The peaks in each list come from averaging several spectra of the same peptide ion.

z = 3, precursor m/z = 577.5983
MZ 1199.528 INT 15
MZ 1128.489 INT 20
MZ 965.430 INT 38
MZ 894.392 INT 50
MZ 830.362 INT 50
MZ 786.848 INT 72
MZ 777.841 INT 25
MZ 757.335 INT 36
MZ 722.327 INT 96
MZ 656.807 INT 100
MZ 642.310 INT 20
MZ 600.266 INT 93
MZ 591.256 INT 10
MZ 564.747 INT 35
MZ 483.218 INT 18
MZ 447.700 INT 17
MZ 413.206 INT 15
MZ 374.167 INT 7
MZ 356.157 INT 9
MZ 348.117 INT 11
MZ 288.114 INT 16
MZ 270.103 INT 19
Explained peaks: b3-H2O 270.103 | b3 288.114 | internal SEM 348.117 | internal EML-H2O 356.157 | internal EML 374.167 | y3 413.206 | y7²⁺ 447.700 | y8²⁺ 483.218 | y9²⁺ 564.747 | y10-H2O²⁺ 591.256 | y10²⁺ 600.266 | y5 642.310 | y11²⁺ 656.807 | y12²⁺ 722.327 | y6 757.335 | y13-H2O²⁺ 777.841 | y13²⁺ 786.848 | y14²⁺ 830.362 | y7 894.392 | y8 965.430 | y9 1128.489 | y10 1199.528
Peptide candidates:
1) ASEMLAYAHDTQHEK (secure)
Modified residues: none; Monoisotopic mass: 1729.7730 Da; Cleavages seen: 11 of 14; Residues the ladder does not order: T11-Q12, H13-K15

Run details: The analysed material came from Zea mays. The data were collected using CID fragmentation.